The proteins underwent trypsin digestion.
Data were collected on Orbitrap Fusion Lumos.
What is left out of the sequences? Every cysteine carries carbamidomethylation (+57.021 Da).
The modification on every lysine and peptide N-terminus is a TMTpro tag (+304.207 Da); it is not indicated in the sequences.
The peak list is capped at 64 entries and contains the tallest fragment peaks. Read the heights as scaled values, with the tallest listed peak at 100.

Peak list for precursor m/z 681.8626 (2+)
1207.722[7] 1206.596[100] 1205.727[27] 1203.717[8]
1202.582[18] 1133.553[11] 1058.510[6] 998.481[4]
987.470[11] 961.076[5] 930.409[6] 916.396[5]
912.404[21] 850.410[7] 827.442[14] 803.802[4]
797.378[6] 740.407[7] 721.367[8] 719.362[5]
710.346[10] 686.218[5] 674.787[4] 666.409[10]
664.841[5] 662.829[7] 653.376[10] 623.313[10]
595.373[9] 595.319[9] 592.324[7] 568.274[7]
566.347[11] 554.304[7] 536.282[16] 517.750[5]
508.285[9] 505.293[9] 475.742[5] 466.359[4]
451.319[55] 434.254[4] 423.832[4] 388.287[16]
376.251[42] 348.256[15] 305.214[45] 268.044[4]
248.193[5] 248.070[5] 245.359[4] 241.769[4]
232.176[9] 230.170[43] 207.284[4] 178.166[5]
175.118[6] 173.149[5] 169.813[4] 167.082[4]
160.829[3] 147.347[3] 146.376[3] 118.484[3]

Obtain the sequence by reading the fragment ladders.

A precursor at m/z 681.8626 with charge 2+ means a neutral mass of 1361.711 Da.

Beginning at water plus a proton (19.018), read the y ions from the C-terminus:
y1 451.319: +432.301 = K(+304.21)
y2 566.347: +115.028 = D
y3 653.376: +87.029 = S
y4 740.407: +87.031 = S
y5 827.442: +87.035 = S
y6 987.470: +160.028 = C(+57.02)
From: last y ion; to: whole peptide (MH+); difference: 375.25 = A with the terminal +304.21

Series: b; read from: N-terminus; start: a proton (1.007):
b1 376.251: +375.244 = A with the terminal +304.21
b2 536.282: +160.031 = C(+57.02)
b3 623.313: +87.031 = S
b4 710.346: +87.033 = S
b5 797.378: +87.032 = S
b6 912.404: +115.026 = D
Interval from the last b ion to the full peptide (MH+ less H2O): 432.30 = K(+304.21)

Matched peptide: ACSSSDK. Calculated mass: 1361.711 Da.

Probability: 99%
Peak labels:
451.32,y1
305.21,intact tag
376.25,b1
912.40,b6
536.28,b2
348.26,a1
827.44,y5
566.35,y2
987.47,y6
623.31,b3
653.38,y3
710.35,b4
595.32,a3
508.29,a2
740.41,y4
797.38,b5